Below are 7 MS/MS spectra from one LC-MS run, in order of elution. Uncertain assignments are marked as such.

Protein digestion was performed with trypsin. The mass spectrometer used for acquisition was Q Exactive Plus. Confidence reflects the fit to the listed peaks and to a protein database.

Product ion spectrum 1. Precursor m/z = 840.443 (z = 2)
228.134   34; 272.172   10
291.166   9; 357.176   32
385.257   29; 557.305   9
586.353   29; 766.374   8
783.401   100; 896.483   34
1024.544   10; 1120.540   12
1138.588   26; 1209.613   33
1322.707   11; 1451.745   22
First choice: VQELANQLPEGDIPR via the M+1 peak
Posterior probability: 99%
Organism: Plasmodium berghei
Observed mass: 1678.871 Da (M+1 peak)
Peak labels: 228.134 (b2), 272.172 (y2), 357.176 (b3), 385.257 (y3), 557.305 (y5), 766.374 (b7-17), 783.401 (b7), 896.483 (b8), 1024.544 (y9), 1138.588 (y10), 1209.613 (y11), 1322.707 (y12), 1451.745 (y13)

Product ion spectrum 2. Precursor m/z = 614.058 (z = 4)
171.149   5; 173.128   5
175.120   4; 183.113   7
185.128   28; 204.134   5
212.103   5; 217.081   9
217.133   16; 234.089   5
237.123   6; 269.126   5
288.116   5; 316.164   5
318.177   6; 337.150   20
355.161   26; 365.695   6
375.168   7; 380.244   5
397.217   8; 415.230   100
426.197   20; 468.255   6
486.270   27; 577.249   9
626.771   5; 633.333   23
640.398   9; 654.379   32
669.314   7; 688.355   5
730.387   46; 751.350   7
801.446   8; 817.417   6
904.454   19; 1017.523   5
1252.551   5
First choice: LATDADGDGRHDLVISSPFAPGGGK
Posterior probability: 90%
Observed mass: 2452.203 Da
Peak labels: 185.128 (b2), 204.134 (y2), 212.103 (PGG internal), 217.081 (TD internal), 269.126 (PGGG internal), 288.116 (ATD internal), 316.164 (PFA internal), 318.177 (y4), 365.695 (y8^2), 415.230 (y5), 486.270 (y6), 633.333 (y7), 669.314 (b13^2), 730.387 (y8), 817.417 (y9), 904.454 (y10), 1017.523 (y11)

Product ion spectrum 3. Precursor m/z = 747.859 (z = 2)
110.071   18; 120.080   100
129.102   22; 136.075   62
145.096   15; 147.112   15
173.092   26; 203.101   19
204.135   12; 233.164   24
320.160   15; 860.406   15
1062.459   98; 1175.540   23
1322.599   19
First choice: TAFISDFAITSDGK plus a sodium ion in place of a proton (+21.982 Da), site not determined
Posterior probability: 40%
Observed mass: 1493.703 Da
Peak labels: 120.080 (F immonium), 129.102 (y1-18), 145.096 (a2), 147.112 (y1), 173.092 (b2), 204.135 (y2), 320.160 (b3), 860.406 (y8), 1062.459 (y10), 1175.540 (y11), 1322.599 (y12)

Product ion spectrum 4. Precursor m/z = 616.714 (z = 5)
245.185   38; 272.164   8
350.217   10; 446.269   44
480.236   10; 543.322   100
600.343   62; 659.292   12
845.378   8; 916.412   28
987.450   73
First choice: VLHM(+15.99)NTGSC(+57.02)LPHLLSHFYQNLGPGTIR via the M+1 peak
Posterior probability: 45%
Other possibilities: VLHMNTGSC(+57.02)LPH(+15.99)LLSHFYQNLGPGTIR via the M+1 peak (prob. 5%); VLHMNTGSC(+57.02)LPHLLSH(+15.99)FYQNLGPGTIR via the M+1 peak (prob. 5%)
Positional isomers that this scan does not fully resolve.
Observed mass: 3078.534 Da (M+1 peak)
Peak labels (first sequence): 272.164 (y5^2), 350.217 (b3), 446.269 (y4), 543.322 (y5), 600.343 (y6)

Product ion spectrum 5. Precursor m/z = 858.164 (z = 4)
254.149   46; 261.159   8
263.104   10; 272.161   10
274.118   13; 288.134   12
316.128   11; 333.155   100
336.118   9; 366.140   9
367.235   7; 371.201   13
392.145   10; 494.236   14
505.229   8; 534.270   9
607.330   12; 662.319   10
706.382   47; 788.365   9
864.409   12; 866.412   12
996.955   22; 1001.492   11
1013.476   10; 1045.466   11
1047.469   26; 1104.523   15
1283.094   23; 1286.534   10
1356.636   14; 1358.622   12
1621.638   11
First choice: NAFLGTIFDEILNEQNHNEQVHTTQYHSK via the M+2 peak
Posterior probability: 90%
Organism: Plasmodium berghei
Observed mass: 3428.627 Da (M+2 peak)
Peak labels: 254.149 (LGT-18 internal), 272.161 (LGT internal), 316.128 (b3-17), 333.155 (b3), 371.201 (y3), 392.145 (FDE internal), 494.236 (EQVH internal), 505.229 (IFDE internal), 534.270 (y4), 662.319 (y5), 864.409 (y7), 1001.492 (y8), 1047.469 (y17^2)

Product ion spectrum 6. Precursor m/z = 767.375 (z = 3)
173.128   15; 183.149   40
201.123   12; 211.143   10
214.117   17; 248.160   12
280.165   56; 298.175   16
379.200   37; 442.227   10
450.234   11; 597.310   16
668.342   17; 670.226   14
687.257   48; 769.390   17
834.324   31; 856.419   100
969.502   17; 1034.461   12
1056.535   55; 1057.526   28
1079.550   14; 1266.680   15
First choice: NDN(+0.98)DNIFLSPLSISTAFAMTK
Posterior probability: 40%
Other possibilities: N(+0.98)DNDNIFLSPLSISTAFAMTK (prob. 35%); NDNDN(+0.98)IFLSPLSISTAFAMTK (prob. 20%)
Positional isomers that this scan does not fully resolve.
Observed mass: 2299.103 Da
Peak labels (first sequence): 173.128 (LS-28 internal), 183.149 (PL-28 internal), 201.123 (LS internal), 211.143 (PL internal), 248.160 (y2), 280.165 (LSP-18 internal), 298.175 (LSP internal), 379.200 (y3), 450.234 (y4), 597.310 (y5), 668.342 (y6), 670.226 (b6-17), 687.257 (b6), 769.390 (y7), 834.324 (b7), 856.419 (y8), 969.502 (y9), 1056.535 (y10), 1266.680 (y12)

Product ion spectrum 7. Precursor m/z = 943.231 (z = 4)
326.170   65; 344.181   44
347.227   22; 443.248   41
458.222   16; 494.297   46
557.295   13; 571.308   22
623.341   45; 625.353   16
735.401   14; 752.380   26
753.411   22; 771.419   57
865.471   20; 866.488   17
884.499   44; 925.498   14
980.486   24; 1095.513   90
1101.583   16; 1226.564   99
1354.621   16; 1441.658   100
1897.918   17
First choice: LTEVQSIITATSANTELVLETLSQMDDLEEFLSK via the M+1 peak
Posterior probability: 90%
Observed mass: 3768.895 Da (M+1 peak)
Peak labels: 326.170 (b3-18), 344.181 (b3), 347.227 (y3), 443.248 (b4), 458.222 (TEVQ internal), 494.297 (y4), 571.308 (b5), 623.341 (y5), 752.380 (y6), 753.411 (b7-18), 771.419 (b7), 865.471 (y7), 866.488 (b8-18), 884.499 (b8), 980.486 (y8), 1095.513 (y9), 1226.564 (y10), 1354.621 (y11), 1441.658 (y12), 1897.918 (y16)